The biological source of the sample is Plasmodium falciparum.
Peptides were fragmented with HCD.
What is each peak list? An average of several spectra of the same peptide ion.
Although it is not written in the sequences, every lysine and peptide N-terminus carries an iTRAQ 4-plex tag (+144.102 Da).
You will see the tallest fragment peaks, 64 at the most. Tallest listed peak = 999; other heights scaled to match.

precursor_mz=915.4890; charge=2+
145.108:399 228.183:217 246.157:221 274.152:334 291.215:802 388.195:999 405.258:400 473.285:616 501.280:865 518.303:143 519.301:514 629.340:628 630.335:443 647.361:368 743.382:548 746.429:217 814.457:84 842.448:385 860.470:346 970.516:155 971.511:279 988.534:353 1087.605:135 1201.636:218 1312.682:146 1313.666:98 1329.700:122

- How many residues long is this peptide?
  It has 13 residues.

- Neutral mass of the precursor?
  M = (m/z − 1.00728) × 2 = 1828.963 Da.

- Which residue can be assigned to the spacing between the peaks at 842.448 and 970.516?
  The gap equals 128.068 and corresponds to glutamine (Q), which has a residue mass of 128.059.

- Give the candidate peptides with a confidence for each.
  ENIQNVQNVQNNK
Certainty: 0.99

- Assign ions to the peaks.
  145.108  intact tag
246.157  a1
274.152  b1
291.215  y1
388.195  b2
405.258  y2
473.285  a3
501.280  b3
519.301  y3
629.340  b4
630.335  y4-NH3
647.361  y4
743.382  b5
746.429  y5
814.457  a6
842.448  b6
860.470  y6
970.516  b7
971.511  y7-NH3
988.534  y7
1087.605  y8
1201.636  y9
1312.682  y10-NH3
1313.666  y10-NH3 M+1
1329.700  y10

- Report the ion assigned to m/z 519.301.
  Ion y3 is the peak at m/z 519.301: the last 3 residues (NNK), charge 1+.

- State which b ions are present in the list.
  b1, b2, b3, b4, b5, b6 and b7.

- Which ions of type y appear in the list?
  y1, y2, y3, y4, y5, y6, y7, y8, y9 and y10.